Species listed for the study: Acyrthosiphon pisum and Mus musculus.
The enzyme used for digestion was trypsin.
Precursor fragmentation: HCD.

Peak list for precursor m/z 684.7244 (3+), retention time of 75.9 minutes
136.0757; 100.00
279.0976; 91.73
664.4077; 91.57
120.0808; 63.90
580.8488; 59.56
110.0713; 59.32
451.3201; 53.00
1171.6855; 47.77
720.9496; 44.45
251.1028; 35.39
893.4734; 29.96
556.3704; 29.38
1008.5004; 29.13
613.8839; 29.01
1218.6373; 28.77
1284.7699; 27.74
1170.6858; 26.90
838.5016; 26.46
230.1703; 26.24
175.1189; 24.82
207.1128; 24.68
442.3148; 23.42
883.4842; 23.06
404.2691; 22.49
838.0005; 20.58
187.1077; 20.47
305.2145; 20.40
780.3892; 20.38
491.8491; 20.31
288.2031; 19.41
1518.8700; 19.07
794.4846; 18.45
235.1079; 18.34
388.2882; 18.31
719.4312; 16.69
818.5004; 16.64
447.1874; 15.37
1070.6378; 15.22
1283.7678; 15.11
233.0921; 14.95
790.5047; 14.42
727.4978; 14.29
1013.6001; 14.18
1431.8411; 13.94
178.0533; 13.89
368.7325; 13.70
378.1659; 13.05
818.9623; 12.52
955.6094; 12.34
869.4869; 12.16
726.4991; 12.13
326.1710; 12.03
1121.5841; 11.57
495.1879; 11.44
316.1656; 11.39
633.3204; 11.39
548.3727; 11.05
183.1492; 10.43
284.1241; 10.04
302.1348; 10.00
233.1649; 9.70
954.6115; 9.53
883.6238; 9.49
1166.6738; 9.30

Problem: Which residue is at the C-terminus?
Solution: It is lysine (K).

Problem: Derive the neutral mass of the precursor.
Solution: 2051.151 Da, obtained as 3 × (m/z − 1.00728).

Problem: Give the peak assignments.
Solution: {"y1 +K(+304.21)": 451.3201, "y2 +K(+304.21)": 883.6238, "y2++": 442.3148, "y3++ +V": 491.8491, "y4++ +E": 556.3704, "y5++ +D": 613.8839, "y6++ +T": 664.4077, "y7++ +I": 720.9496, "y8++ +F": 794.4846, "y9++ +S": 838.0005, "b2 +YD": 279.0976, "b3 +V": 378.1659, "b4-H2O": 447.1874, "a2": 251.1028, "internal-VS": 187.1077, "internal-SF-CO": 207.1128, "internal-SF": 235.1079, "internal-DVS-H2O": 284.1241, "internal-DVS": 302.1348, "imm. F": 120.0808, "imm. Y": 136.0757, "intact tag": 305.2145, "y9++ iso1": 838.5016}

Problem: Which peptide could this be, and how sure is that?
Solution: YDVSFITDEVK(+304.21)K(+304.21)
Estimated confidence: secure